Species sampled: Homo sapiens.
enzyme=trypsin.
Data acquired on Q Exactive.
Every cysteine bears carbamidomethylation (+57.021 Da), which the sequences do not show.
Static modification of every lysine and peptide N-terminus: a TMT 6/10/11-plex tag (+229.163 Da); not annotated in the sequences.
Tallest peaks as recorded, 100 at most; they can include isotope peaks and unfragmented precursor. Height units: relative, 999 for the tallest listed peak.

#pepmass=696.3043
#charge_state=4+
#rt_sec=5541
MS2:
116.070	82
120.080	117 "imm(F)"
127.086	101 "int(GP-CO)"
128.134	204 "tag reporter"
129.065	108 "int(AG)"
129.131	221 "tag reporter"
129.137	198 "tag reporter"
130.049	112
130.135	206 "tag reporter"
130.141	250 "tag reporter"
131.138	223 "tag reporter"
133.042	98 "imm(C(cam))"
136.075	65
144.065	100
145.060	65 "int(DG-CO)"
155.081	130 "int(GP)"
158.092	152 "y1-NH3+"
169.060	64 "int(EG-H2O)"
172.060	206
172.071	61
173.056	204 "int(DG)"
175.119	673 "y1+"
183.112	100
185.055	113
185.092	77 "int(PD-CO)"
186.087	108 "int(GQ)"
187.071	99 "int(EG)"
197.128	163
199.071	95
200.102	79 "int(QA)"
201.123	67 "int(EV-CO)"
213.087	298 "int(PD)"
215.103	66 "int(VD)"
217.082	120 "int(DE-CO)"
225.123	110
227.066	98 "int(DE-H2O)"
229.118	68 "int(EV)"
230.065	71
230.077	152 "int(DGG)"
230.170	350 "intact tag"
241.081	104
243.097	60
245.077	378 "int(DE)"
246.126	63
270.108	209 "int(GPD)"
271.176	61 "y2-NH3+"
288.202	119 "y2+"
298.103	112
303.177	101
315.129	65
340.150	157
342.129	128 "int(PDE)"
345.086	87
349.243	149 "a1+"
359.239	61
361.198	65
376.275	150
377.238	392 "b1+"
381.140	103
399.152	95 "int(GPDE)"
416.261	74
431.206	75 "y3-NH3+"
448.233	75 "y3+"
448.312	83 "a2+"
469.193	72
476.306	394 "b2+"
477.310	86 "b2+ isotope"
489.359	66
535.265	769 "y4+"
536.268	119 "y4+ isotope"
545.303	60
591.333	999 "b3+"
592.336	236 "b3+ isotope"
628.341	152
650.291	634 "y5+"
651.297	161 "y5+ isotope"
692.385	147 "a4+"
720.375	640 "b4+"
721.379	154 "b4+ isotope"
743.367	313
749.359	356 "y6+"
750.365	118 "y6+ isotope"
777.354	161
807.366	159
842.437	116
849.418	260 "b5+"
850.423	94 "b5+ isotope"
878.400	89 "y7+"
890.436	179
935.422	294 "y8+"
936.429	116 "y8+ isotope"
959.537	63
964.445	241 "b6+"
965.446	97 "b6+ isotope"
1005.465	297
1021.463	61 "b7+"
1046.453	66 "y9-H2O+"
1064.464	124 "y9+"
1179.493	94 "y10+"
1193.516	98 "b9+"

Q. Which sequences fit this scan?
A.
* FVDEEDGGDGQAGPDEGEVDSCLR: 0.99

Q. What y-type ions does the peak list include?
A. y1, y2, y3, y4, y5, y6, y7, y8, y9 and y10.

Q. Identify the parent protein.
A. Actin-related protein 2/3 complex subunit 5 (ARPC5, O15511), residues 24 to 47.

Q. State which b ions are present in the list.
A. b1, b2, b3, b4, b5, b6, b7 and b9.

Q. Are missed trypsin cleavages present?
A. The peptide contains none.